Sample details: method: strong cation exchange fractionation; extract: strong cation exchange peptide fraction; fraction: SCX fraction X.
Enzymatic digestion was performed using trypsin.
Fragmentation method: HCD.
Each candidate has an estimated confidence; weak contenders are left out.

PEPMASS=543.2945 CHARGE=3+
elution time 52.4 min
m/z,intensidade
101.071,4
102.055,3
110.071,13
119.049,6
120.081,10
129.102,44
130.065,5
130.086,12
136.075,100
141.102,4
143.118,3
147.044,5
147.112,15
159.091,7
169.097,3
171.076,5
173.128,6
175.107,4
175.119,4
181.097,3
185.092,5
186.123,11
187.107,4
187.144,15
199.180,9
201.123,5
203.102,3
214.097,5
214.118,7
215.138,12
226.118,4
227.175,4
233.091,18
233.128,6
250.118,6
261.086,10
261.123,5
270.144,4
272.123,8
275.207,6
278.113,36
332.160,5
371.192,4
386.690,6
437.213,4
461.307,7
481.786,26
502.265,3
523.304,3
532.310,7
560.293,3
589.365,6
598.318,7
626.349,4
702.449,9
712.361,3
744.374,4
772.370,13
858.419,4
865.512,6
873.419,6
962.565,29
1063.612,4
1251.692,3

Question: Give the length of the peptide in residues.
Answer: Residues: 14.

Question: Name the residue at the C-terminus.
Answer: Lysine, i.e. K.

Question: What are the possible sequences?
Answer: YNVSTTPYLQSVKK [secure]

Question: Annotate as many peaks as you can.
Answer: {"101.071": "imm Q", "129.102": "y1-H2O", "130.086": "y1-NH3", "136.075": "imm Y", "147.112": "y1", "169.097": "int VS-H2O", "175.107": "int TT-CO", "185.092": "int TT-H2O", "186.123": "int NV-CO", "187.107": "int VS", "203.102": "int TT", "214.118": "int NV", "233.128": "int PY-CO", "250.118": "a2", "261.086": "b2-NH3", "261.123": "int PY", "275.207": "y2", "278.113": "b2", "461.307": "y4", "481.786": "y8++", "502.265": "int PYLQ", "523.304": "y9-H2O++", "532.310": "y9++", "589.365": "y5", "626.349": "y11++", "702.449": "y6", "865.512": "y7", "962.565": "y8", "1063.612": "y9", "1251.692": "y11"}